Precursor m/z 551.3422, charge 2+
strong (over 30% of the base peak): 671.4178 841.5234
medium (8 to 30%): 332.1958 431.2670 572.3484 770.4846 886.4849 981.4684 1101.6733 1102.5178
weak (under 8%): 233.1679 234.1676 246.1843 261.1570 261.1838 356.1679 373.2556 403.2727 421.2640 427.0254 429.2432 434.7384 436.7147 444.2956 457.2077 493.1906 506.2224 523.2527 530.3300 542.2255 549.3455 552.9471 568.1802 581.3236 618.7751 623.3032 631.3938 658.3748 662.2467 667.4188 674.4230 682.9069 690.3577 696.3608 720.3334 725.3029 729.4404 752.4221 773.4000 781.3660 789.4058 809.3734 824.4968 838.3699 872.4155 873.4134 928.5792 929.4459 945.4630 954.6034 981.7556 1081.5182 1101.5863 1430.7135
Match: FIAVVQAVVR [99%]
Modifications: none
Calculated monoisotopic mass: 1100.6706 Da
Share of listed intensity explained: 61%
Bonds covered: 7 of 9
Protein: Glutathione hydrolase 1 proenzyme (Ggt1, Q60928)
Observed mass: 1100.670 Da
Specificity: one end was not made by the enzyme
Ions assigned: {"a2": 233.1679, "b2": 261.1570, "b3": 332.1958, "y3": 373.2556, "y8²⁺": 421.2640, "b4": 431.2670, "y4": 444.2956, "b5": 530.3300, "y5": 572.3484, "y6": 671.4178, "y7": 770.4846, "y8-NH3": 824.4968, "y8": 841.5234, "y9": 954.6034, "p": 1101.6733}

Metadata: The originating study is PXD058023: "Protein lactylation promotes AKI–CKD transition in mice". In terms of species, the sample is from Mus musculus. Recorded for this sample: material: kidney. Protein cleavage by trypsin. Note that the instrument was timsTOF Pro. Note that fragments of known charge are reported as if singly charged.